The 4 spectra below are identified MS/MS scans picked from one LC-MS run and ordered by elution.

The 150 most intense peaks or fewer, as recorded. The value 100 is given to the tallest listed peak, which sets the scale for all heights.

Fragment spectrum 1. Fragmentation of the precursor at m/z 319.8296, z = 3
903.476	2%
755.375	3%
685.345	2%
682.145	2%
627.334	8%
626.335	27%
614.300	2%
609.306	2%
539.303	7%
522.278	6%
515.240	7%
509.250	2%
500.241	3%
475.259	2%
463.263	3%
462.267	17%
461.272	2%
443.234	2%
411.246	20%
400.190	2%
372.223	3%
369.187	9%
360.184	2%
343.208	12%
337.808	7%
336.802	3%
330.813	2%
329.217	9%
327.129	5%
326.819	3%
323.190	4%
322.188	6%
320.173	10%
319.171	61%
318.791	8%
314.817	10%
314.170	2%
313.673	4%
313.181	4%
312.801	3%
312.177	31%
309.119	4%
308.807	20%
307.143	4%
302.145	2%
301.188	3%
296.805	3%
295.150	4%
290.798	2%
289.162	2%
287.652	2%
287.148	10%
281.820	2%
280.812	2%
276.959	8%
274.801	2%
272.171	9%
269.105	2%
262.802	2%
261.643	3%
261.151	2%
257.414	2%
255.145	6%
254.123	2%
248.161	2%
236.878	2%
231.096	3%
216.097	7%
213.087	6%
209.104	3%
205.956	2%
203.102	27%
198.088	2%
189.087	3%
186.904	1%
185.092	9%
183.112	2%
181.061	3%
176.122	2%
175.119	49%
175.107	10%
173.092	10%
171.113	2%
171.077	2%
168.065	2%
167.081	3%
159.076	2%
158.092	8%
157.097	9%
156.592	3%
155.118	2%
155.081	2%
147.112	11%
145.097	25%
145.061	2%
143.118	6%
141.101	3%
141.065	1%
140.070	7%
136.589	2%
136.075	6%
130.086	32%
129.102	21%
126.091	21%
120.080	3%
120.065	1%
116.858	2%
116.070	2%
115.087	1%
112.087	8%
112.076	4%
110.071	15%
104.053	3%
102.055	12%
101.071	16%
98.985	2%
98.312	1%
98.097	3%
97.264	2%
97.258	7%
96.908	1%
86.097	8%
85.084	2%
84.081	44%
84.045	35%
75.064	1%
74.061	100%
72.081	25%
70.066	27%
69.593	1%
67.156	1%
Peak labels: {"72.081": "immonium V", "74.061": "a1", "75.064": "a1 M+1", "84.045": "immonium E-H2O", "101.071": "immonium Q", "102.055": "immonium E", "110.071": "immonium H", "112.087": "immonium R-NH3", "156.592": "y2 2+", "158.092": "y1-NH3", "175.107": "a2", "175.119": "y1", "176.122": "y1 M+1", "185.092": "b2-H2O", "203.102": "b2", "261.643": "y4-NH3 2+", "295.150": "y2-NH3", "312.177": "y2", "313.181": "y2 M+1", "313.673": "y5 2+", "369.187": "y6-H2O 2+", "411.246": "y3", "522.278": "y4-NH3", "539.303": "y4", "609.306": "y5-NH3", "626.335": "y5", "627.334": "y5 M+1", "755.375": "y6"}
Sequence: TTESQVHR (confident, 99%)
Modifications: none

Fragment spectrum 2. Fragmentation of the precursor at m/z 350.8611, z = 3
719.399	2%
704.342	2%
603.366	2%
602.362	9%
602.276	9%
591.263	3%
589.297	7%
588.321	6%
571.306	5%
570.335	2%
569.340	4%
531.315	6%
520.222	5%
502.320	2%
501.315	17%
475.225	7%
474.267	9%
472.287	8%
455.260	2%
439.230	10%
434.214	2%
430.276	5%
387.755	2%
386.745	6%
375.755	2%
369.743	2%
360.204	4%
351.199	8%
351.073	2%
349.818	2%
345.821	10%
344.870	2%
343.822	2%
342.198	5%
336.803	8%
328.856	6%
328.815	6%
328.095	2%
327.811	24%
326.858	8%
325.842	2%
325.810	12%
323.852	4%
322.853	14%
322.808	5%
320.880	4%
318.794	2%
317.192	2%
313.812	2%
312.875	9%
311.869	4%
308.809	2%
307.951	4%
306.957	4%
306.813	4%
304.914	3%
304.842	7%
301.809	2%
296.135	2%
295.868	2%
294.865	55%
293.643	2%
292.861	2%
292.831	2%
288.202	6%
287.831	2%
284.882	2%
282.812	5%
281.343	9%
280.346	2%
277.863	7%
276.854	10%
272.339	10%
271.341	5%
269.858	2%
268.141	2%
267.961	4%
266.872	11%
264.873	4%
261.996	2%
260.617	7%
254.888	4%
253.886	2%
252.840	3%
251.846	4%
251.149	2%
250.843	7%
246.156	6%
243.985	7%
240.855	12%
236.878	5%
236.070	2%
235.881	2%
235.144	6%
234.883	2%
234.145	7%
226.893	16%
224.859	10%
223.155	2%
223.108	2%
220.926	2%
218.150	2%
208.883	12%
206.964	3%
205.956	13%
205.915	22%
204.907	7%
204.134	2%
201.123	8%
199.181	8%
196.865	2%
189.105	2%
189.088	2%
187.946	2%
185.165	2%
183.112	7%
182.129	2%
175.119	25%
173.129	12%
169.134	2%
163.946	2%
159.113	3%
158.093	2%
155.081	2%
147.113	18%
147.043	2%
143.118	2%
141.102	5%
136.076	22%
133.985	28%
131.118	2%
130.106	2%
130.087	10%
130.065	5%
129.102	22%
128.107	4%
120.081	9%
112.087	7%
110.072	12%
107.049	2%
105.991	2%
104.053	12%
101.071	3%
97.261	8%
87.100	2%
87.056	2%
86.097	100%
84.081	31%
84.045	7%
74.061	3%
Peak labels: {"74.061": "y1 2+", "84.045": "a1", "84.081": "immonium K-NH3", "86.097": "immonium L/I", "87.100": "immonium L/I M+1", "101.071": "immonium Q", "110.072": "immonium H", "112.087": "immonium R-NH3", "129.102": "y1-H2O", "130.087": "y1-NH3", "130.106": "y1-H2O M+1", "147.113": "y1", "234.145": "y2", "260.617": "b4 2+", "268.141": "b2", "296.135": "b5 2+", "520.222": "b4", "591.263": "b5", "704.342": "b6"}
Sequence: (-17.03)-QRHDALISK (probable, 85%)
Modifications: cyclisation to pyroglutamate on the N-terminus

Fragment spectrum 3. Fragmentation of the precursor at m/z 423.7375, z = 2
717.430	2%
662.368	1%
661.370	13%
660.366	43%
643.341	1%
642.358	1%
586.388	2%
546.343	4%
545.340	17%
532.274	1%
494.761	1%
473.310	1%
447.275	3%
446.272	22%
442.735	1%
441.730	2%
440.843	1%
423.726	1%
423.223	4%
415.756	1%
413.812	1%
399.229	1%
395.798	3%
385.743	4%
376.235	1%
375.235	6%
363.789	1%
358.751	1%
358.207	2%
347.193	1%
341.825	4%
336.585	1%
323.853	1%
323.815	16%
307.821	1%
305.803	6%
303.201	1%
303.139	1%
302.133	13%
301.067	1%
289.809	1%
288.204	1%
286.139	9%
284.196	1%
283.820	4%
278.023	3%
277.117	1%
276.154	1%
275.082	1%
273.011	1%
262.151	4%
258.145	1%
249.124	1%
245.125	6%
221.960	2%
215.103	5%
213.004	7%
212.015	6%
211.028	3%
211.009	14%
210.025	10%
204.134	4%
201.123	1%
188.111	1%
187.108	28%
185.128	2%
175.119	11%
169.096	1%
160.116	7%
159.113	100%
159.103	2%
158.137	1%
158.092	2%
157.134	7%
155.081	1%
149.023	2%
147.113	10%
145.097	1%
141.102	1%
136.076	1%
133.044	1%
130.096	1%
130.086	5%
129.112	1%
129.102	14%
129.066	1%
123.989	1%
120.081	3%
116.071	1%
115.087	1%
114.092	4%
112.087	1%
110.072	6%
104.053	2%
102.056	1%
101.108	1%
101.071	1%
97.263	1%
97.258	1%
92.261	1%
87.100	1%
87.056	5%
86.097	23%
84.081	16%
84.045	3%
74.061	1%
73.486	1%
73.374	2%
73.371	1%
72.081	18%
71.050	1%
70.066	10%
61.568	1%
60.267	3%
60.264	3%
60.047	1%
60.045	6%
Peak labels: {"60.045": "a1", "72.081": "immonium V", "86.097": "immonium L/I", "87.100": "immonium L/I M+1", "112.087": "immonium R-NH3", "129.112": "immonium R", "157.134": "AI-CO internal", "158.092": "y1-NH3", "158.137": "AI-CO internal M+1", "159.113": "a2", "160.116": "a2 M+1", "169.096": "b2-H2O", "175.119": "y1", "185.128": "AI internal", "187.108": "b2", "188.111": "b2 M+1", "201.123": "IS internal", "215.103": "VD internal", "245.125": "y2-NH3", "262.151": "y2", "284.196": "VAI internal", "286.139": "DVA internal", "302.133": "b3", "303.139": "b3 M+1", "358.207": "y3-NH3", "375.235": "y3", "376.235": "y3 M+1", "446.272": "y4", "447.275": "y4 M+1", "545.340": "y5", "546.343": "y5 M+1", "642.358": "y6-H2O", "643.341": "y6-NH3", "660.366": "y6", "661.370": "y6 M+1", "662.368": "y6 M+2"}
Sequence: SVDVAISR (confident, 99%)
Modifications: none

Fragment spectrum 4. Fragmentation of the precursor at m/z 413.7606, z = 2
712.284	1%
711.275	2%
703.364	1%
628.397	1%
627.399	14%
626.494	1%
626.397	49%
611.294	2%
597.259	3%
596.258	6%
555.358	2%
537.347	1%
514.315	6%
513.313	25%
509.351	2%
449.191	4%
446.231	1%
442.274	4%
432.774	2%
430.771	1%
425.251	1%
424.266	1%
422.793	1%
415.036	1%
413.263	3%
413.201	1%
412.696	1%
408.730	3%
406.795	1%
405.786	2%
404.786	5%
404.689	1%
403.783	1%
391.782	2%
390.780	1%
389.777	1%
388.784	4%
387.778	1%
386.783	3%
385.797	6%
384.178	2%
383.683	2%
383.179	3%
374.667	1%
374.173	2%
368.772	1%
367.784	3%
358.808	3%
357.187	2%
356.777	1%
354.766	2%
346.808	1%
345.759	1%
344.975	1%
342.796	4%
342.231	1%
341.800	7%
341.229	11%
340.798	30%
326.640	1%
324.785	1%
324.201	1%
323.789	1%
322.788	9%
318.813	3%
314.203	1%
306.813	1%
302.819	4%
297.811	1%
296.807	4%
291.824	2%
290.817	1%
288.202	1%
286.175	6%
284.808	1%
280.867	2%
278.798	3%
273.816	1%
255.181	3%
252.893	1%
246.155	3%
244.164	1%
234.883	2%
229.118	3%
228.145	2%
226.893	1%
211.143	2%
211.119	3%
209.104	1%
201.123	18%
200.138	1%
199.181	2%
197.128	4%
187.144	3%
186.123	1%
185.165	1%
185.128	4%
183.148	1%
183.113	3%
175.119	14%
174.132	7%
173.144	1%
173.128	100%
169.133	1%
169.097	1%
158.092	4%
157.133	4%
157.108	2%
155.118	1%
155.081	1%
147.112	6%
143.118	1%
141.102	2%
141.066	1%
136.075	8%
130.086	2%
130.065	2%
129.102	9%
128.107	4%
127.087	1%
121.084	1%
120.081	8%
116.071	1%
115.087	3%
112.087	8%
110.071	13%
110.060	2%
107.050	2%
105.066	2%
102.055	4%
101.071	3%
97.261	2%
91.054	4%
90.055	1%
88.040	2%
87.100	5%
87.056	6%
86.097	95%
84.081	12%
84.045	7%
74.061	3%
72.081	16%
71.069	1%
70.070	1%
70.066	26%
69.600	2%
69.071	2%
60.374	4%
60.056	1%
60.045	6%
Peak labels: {"60.045": "a1", "70.066": "immonium P", "71.069": "immonium P M+1", "72.081": "immonium V", "86.097": "immonium L/I", "87.100": "immonium L/I M+1", "90.055": "y1", "112.087": "immonium R-NH3", "157.133": "IA-CO internal", "169.133": "PV-CO internal", "173.128": "a2", "174.132": "a2 M+1", "183.113": "b2-H2O", "185.128": "IA internal", "197.128": "PV internal", "201.123": "b2", "228.145": "AR internal", "286.175": "y3", "314.203": "b3", "341.229": "IAR internal", "342.231": "IAR internal M+1", "424.266": "y4-H2O", "425.251": "y4-NH3", "442.274": "y4", "513.313": "y5", "514.315": "y5 M+1", "626.397": "y6", "627.399": "y6 M+1", "628.397": "y6 M+2"}
Sequence: SIIARPVA (probable, 90%)
Modifications: none

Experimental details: For digestion, trypsin was used. The experiment used HCD for fragmentation.